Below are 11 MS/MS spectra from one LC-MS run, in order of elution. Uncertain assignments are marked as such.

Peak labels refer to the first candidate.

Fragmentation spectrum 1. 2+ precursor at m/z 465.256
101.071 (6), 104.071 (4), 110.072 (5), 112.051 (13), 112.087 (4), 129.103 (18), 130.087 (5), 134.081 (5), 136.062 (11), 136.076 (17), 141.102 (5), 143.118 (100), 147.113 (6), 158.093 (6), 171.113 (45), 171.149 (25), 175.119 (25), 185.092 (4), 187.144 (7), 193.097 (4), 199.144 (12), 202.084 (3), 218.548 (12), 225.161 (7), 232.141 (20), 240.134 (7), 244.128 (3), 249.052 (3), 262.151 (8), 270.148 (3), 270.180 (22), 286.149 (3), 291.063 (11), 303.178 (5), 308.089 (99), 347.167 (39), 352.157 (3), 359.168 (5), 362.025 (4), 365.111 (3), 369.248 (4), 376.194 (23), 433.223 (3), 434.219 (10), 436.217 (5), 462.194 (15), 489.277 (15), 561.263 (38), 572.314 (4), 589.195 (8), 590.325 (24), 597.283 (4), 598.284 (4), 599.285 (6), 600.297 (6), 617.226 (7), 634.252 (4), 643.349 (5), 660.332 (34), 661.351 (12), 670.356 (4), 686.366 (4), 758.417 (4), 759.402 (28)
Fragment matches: 112.087 is Imm-R-17 | 143.118 is a2 | 158.093 is y1-17 | 171.113 is b2 | 171.149 is int VV-28 | 175.119 is y1 | 199.144 is int VV | 270.180 is b3 | 347.167 is y2 | 369.248 is b4 | 462.194 is y3 | 561.263 is y4 | 660.332 is y5 | 759.402 is y6
Best hit: AVVVVDD[Carbamidomethyl]R, probability 75% or other, probability 25%

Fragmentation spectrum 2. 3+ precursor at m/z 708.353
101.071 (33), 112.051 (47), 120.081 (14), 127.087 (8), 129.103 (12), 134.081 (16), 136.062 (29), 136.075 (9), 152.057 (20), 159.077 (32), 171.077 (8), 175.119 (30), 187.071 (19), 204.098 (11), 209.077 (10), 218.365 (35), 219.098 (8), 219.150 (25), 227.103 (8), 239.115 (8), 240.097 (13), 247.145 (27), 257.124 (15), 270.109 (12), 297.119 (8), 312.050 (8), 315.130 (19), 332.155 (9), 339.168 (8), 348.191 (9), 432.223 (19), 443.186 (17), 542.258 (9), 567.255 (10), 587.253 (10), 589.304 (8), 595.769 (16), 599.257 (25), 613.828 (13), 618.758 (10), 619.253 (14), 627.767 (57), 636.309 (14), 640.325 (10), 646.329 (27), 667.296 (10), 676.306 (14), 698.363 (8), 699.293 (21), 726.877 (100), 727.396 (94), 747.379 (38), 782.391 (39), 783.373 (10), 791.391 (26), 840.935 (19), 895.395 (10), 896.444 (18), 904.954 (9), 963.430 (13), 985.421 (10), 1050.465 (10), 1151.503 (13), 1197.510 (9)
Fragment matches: 101.071 is Imm-Q | 159.077 is a2 | 175.119 is y1 | 187.071 is b2 | 297.119 is b3-18 | 315.130 is b3 | 443.186 is b4 | 542.258 is b5 | 613.828 is y11^2 | 646.329 is y17^3 | 726.877 is y13^2 | 782.391 is y14-18^2 | 791.391 is y14^2 | 840.935 is y15^2 | 896.444 is y16-17^2 | 904.954 is y16^2
Best hit: DAQQVEPEGQE[Carbamidomethyl]KPSPATVR, probability 30% or other, probability 70%

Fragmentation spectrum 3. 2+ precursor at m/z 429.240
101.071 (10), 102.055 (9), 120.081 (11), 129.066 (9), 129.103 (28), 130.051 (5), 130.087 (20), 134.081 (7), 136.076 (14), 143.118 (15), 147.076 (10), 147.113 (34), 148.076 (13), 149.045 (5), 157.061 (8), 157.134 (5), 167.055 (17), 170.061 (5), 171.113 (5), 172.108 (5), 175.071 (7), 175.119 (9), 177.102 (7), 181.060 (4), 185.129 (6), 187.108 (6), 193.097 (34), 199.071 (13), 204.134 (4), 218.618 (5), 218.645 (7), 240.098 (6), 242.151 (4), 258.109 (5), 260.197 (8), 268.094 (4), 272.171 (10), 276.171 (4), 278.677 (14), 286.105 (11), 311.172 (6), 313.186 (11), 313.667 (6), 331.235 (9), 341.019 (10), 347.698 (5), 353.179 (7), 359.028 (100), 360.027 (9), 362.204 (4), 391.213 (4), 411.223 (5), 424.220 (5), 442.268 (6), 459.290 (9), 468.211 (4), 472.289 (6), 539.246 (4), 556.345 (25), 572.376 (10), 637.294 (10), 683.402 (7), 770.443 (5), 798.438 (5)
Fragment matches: 101.071 is Imm-Q | 129.103 is y1-18 | 130.087 is y1-17 | 147.076 is a2 | 147.113 is y1 | 157.061 is b2-18 | 175.071 is b2 | 258.109 is a3 | 260.197 is y2 | 268.094 is b3-18 | 286.105 is b3 | 313.186 is int LQA | 331.235 is y3 | 353.179 is int E[Dehydrated]LQ | 424.220 is int E[Dehydrated]LQA | 442.268 is y4-17 | 459.290 is y4 | 572.376 is y5 | 683.402 is y6 | 770.443 is y7
Best hit: SSE[Dehydrated]LQAIK, probability 85% or other, probability 15%
Formula: C37H64N10O13; From protein: RNA-binding protein Raly (RALY, Q9UKM9)

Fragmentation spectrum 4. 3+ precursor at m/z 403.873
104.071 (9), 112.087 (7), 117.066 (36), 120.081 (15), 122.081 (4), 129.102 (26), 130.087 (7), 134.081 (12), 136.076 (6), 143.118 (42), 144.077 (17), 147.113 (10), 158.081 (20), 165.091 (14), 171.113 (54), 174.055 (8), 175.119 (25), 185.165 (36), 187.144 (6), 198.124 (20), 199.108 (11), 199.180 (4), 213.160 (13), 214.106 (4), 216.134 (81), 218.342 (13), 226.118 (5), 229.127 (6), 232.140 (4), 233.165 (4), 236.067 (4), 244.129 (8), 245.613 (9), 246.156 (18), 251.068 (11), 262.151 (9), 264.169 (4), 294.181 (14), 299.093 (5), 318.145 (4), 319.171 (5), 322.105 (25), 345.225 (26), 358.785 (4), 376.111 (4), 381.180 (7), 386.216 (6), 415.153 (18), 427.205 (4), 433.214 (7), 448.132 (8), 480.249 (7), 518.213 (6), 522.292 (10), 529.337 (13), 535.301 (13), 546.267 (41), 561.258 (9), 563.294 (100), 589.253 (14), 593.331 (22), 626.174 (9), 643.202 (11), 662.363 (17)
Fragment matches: no assignments
Best hit: none found

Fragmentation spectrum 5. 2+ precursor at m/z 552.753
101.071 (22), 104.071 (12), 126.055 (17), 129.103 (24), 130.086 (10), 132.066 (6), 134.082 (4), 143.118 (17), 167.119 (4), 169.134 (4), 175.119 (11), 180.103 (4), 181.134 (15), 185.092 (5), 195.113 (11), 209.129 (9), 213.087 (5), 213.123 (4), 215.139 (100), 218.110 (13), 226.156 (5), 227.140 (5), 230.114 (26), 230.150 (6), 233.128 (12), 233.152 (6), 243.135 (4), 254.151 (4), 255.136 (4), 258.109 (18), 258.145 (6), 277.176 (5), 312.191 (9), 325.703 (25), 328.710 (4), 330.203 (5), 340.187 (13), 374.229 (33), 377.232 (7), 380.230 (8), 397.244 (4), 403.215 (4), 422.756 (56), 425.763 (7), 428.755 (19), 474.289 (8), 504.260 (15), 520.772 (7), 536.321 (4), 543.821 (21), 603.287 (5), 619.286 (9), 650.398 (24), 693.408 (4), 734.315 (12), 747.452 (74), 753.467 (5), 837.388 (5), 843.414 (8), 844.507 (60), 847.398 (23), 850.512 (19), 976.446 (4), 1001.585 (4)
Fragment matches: 101.071 is a1 | 175.119 is y1 | 230.114 is a2 | 258.109 is b2 | 403.215 is y3 | 504.260 is y4 | 619.286 is y5 | 734.315 is y6 | 847.398 is y7 | 976.446 is y8
Best hit: [Carbamidomethyl]-AELDDTPMR, probability 65% or AE[Carbamidomethyl]LDDTPMR, probability 5% or other, probability 30%

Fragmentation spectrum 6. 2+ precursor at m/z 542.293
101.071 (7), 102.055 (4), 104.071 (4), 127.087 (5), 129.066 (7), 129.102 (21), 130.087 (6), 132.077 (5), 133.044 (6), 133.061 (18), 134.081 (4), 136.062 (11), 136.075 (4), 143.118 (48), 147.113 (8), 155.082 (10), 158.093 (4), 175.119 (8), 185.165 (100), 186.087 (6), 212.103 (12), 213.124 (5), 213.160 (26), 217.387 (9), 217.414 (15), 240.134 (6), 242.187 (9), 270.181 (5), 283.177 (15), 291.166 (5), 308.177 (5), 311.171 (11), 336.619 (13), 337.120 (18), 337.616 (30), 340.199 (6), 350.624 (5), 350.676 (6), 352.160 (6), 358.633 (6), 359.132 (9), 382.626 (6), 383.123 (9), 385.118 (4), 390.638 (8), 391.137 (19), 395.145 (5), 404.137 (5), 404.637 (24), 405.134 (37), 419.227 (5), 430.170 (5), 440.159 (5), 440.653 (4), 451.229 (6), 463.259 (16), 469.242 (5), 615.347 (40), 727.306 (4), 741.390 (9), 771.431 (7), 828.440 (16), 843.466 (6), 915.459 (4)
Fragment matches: 101.071 is Imm-Q | 129.102 is y1-18 | 130.087 is y1-17 | 147.113 is y1 | 291.166 is y3 | 308.177 is y6^2 | 352.160 is b5-18 | 419.227 is y4 | 451.229 is b6-18 | 463.259 is y10^2 | 469.242 is b6 | 615.347 is y6 | 771.431 is y8
Best hit: TGPGGVPVQGSK, probability 90%
Formula: C46H78N14O16; From protein: Y-box-binding protein 1 (YBX1, P67809); Peptide ends: one end was not made by the enzyme

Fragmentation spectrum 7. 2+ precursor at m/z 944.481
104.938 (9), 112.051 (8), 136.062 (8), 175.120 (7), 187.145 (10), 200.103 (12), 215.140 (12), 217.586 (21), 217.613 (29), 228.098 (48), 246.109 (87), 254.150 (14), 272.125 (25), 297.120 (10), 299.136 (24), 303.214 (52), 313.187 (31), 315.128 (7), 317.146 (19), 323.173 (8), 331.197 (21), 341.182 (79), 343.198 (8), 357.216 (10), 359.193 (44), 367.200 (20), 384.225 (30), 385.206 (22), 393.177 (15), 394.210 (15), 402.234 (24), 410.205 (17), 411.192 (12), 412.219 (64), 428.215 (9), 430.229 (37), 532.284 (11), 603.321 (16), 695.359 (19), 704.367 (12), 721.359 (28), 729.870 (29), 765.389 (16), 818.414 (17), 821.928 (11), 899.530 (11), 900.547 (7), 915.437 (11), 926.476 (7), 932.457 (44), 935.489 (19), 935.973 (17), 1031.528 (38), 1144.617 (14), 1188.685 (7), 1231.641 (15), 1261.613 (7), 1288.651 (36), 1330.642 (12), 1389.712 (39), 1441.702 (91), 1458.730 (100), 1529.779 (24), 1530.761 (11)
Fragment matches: 175.120 is y1 | 228.098 is b3-18 | 246.109 is b3 | 303.214 is y2 | 331.197 is a4 | 341.182 is b4-18 | 343.198 is int VDK | 359.193 is b4 | 721.359 is y6 | 935.489 is y8
Best hit: STGIGQIMYLTGM[Oxidation]VDKR with an M+2 precursor, probability 15% or STIGGQIMYLTGM[Oxidation]VDKR with an M+2 precursor, probability 15% or other, probability 70%

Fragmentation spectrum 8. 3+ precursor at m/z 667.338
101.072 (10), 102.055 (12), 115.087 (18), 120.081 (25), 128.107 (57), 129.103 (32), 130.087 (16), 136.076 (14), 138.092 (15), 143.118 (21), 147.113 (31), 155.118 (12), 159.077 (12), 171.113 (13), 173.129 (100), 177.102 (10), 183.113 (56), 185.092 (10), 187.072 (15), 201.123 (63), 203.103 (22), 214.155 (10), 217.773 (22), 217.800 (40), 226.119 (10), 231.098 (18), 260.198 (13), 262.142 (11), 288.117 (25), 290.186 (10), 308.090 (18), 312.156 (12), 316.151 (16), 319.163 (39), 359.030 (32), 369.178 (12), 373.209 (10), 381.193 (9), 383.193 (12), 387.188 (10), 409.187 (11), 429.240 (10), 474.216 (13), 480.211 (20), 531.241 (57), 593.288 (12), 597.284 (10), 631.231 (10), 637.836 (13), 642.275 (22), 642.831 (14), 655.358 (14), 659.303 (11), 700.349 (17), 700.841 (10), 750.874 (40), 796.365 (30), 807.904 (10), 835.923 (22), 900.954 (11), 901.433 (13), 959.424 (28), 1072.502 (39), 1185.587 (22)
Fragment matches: 101.072 is Imm-Q | 102.055 is Imm-E | 129.103 is y1-18 | 130.087 is y1-17 | 136.076 is Imm-Y | 143.118 is int GL-28 | 147.113 is y1 | 159.077 is int EG-28 | 171.113 is int GL | 173.129 is a2 | 183.113 is b2-18 | 187.072 is int EG | 201.123 is b2 | 203.103 is int TE-28 | 226.119 is int QP | 231.098 is int TE | 288.117 is int TEG | 312.156 is b3-18 | 316.151 is int TDV | 319.163 is y2 | 369.178 is b4-18 | 387.188 is b4 | 480.211 is y7^2 | 531.241 is y4 | 593.288 is y9^2 | 642.275 is y5-17 | 642.831 is y10^2 | 659.303 is y5 | 700.349 is y11^2 | 750.874 is y12^2 | 796.365 is y6 | 835.923 is y14^2 | 959.424 is y7 | 1072.502 is y8 | 1185.587 is y9
Best hit: VTEGLTDVILYHQPDD[Carbamidomethyl]K, probability 55% or VTEGLTDVILYHQPD[Carbamidomethyl]DK, probability 20% or other, probability 25%

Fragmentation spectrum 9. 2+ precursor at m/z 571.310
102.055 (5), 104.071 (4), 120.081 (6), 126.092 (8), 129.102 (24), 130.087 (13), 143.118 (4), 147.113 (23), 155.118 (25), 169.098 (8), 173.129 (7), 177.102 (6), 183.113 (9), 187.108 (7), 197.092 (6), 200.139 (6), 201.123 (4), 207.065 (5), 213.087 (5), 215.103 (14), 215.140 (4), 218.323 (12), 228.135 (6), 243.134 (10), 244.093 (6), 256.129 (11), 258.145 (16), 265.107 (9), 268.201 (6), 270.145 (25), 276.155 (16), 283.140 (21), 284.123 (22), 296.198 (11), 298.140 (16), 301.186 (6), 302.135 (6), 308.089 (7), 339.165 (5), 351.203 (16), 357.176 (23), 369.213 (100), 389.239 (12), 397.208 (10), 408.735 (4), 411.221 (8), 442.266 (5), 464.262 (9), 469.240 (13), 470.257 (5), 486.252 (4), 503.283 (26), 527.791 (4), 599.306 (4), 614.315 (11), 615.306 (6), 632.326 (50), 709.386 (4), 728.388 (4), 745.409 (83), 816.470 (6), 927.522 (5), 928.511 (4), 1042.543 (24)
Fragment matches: 102.055 is Imm-E | 129.102 is y1-18 | 130.087 is y1-17 | 147.113 is y1 | 155.118 is int S[Dehydrated]L-28 | 183.113 is int S[Dehydrated]L | 187.108 is a2 | 197.092 is b2-18 | 200.139 is int NL-28 | 215.103 is b2 | 215.140 is int LE-28 | 228.135 is int NL | 243.134 is int LE | 244.093 is int EN | 256.129 is a3 | 258.145 is y2-18 | 276.155 is y2 | 284.123 is b3 | 296.198 is int S[Dehydrated]LL | 298.140 is int DS[Dehydrated]L | 339.165 is int LEN-18 | 357.176 is int LEN | 369.213 is a4 | 389.239 is y3 | 397.208 is b4 | 411.221 is int DS[Dehydrated]LL | 464.262 is y8^2 | 486.252 is y4-17 | 503.283 is y4 | 614.315 is y5-18 | 632.326 is y5 | 728.388 is y6-17 | 745.409 is y6 | 927.522 is y8 | 1042.543 is y9
Best hit: VDS[Dehydrated]LLENLEK, probability 50% or other, probability 50%

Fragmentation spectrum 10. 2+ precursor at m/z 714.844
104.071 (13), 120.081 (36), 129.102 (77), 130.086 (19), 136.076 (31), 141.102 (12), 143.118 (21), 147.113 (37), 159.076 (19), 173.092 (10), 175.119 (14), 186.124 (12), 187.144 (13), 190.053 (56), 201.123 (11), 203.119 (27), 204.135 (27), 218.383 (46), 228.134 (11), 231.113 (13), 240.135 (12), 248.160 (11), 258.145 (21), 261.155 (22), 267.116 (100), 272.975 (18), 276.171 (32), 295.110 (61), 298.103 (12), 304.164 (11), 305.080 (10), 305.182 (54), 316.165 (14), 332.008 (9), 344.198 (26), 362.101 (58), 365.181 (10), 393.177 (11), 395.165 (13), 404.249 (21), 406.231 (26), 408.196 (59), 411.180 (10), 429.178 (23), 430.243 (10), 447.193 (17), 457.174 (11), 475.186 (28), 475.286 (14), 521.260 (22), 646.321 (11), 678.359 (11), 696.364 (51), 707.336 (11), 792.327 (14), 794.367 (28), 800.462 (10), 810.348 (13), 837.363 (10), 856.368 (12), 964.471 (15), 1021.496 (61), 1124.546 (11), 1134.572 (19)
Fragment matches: no assignments
Best hit: none found

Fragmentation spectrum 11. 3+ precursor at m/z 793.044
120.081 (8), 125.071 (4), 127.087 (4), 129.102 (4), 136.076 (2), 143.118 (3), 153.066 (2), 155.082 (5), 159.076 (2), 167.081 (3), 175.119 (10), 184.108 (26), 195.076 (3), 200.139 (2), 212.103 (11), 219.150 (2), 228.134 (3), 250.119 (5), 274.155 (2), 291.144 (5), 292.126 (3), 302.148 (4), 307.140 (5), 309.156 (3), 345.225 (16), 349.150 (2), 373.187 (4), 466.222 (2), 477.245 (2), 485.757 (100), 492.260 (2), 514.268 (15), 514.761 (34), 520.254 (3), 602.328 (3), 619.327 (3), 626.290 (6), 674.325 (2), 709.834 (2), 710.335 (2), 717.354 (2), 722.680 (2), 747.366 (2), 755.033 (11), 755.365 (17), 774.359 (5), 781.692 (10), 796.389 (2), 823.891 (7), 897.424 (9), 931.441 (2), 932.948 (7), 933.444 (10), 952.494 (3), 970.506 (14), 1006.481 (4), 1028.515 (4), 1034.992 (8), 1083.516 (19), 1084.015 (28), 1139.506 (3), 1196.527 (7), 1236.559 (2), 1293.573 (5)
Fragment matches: 120.081 is Imm-F | 127.087 is int PG-28 | 155.082 is int PG | 175.119 is y1 | 184.108 is a2 | 195.076 is b2-17 | 212.103 is b2 | 291.144 is b3-18 | 292.126 is b3-17 | 302.148 is int PGF | 309.156 is b3 | 345.225 is y3 | 349.150 is b4-17 | 373.187 is int PGFA | 477.245 is y9-17^2 | 485.757 is y9^2 | 514.268 is y5-17 | 520.254 is int PGFAF | 602.328 is y6 | 619.327 is int PGFAFV | 626.290 is int PRDAAD | 709.834 is y12^2 | 710.335 is y12^2 M+1 | 717.354 is y7 | 722.680 is y19^3 | 755.033 is y20^3 | 755.365 is y20^3 M+1 | 774.359 is y13^2 | 823.891 is y14^2 | 897.424 is y15^2 | 932.948 is y16^2 | 933.444 is y16^2 M+1 | 952.494 is y9-18 | 970.506 is y9 | 1006.481 is y17^2 | 1034.992 is y18^2 | 1083.516 is y19^2 | 1084.015 is y19^2 M+1
Best hit: NPPGFAFVEFE[Carbamidomethyl]DPRDAADAVR, probability 40% or NPPGFAFVEFED[Carbamidomethyl]PRDAADAVR, probability 30% or other, probability 30%

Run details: Sample species: Homo sapiens. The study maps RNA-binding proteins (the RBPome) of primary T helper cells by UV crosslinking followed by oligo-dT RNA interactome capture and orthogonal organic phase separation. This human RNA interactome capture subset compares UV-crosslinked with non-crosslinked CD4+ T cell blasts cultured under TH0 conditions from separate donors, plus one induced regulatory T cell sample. Experimental condition: material: CD4+ T helper cells (TH0 culture); treatment: UV crosslinking; extract: oligo-dT RNA interactome capture eluate, RNase treated. Proteins were cut into peptides with trypsin. Precursors were fragmented using HCD; instrument: Q Exactive HF.